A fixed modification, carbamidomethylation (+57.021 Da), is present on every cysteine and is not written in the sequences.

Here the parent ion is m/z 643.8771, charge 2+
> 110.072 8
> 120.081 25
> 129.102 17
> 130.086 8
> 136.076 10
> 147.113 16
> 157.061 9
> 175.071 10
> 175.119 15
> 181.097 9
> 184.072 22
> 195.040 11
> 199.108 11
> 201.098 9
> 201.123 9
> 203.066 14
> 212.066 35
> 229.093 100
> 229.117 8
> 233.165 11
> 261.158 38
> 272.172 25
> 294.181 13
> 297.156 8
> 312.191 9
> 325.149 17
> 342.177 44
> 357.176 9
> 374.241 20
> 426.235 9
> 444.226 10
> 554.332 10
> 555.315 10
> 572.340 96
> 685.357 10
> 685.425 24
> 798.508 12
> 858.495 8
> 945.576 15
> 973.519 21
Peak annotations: y1 at 147.113; y2 at 261.158; y3 at 374.241; y5 at 572.340; y6 at 685.425; y7 at 798.508; y8 at 945.576; b2 at 229.093; b3 at 342.177; y1-H2O at 129.102; y1-NH3 at 130.086; y5-H2O at 554.332; y5-NH3 at 555.315; b2-NH3 at 212.066; b3-NH3 at 325.149; a2 at 201.098; int. PT-H2O at 181.097; int. PT at 199.108; int. IPT-H2O at 294.181; int. IPT at 312.191; int. PTLN at 426.235; Imm-F at 120.081
Peptide call: NNLFIIPTLNK (0.99)
Modified residues: none; Elemental formula: C60H99N15O16; Error: +0.2 ppm; Share of listed intensity explained: 72%; Backbone bonds with an ion: 8 of 10; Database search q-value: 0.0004; Observed mass: 1285.740 Da

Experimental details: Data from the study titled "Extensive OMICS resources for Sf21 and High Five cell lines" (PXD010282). Species in the dataset: Spodoptera frugiperda and Trichoplusia ni. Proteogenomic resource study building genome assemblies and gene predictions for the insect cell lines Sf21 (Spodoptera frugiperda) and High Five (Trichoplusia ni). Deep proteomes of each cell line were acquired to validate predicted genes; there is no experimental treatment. Experimental condition: strain: Sf21; material: cells; extract: tryptic peptides, high pH reversed-phase prefractionated; method: MaxQuant Andromeda peak list, HCD FTMS. The sample was digested using trypsin. Processing: isotope clusters collapsed and converted to charge 1; other peaks left as measured.